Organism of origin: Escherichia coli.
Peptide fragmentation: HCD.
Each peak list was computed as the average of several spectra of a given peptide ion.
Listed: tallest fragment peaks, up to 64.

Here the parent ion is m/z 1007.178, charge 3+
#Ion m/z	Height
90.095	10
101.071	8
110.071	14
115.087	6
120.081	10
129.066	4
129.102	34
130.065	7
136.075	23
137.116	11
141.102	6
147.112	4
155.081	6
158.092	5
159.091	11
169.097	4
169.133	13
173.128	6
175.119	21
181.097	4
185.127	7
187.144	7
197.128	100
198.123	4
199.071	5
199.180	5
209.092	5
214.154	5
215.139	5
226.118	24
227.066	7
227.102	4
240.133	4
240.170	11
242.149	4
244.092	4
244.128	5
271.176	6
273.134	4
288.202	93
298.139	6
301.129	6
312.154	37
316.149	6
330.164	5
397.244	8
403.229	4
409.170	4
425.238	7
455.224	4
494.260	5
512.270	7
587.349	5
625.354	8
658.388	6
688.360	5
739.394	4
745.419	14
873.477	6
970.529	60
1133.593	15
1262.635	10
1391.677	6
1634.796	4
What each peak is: 288.20 = y2, 970.53 = y9, 136.08 = imm(Y), 175.12 = y1, 1133.59 = y10, 745.42 = y7, 159.09 = imm(W), 1262.64 = y11, 101.07 = imm(Q), 1391.68 = y12, 873.48 = y8, 271.18 = y2-17, 658.39 = y6, 316.15 = internal-DLS, 298.14 = internal-DLS-18, 158.09 = y1-17, 587.35 = y5, 455.22 = internal-PQSAA, 1634.80 = y14, 403.23 = y3
Ranked matches:
1) LM(cam)DLSINKNWIDKEEYPQSAAIDLR, about even
2) LMDLSINK(cam)NWIDKEEYPQSAAIDLR, less likely
3) (cam)-LMDLSINKNWIDKEEYPQSAAIDLR, less likely
4) LMDLSINKNWIDK(cam)EEYPQSAAIDLR, less likely
Localization is not certain.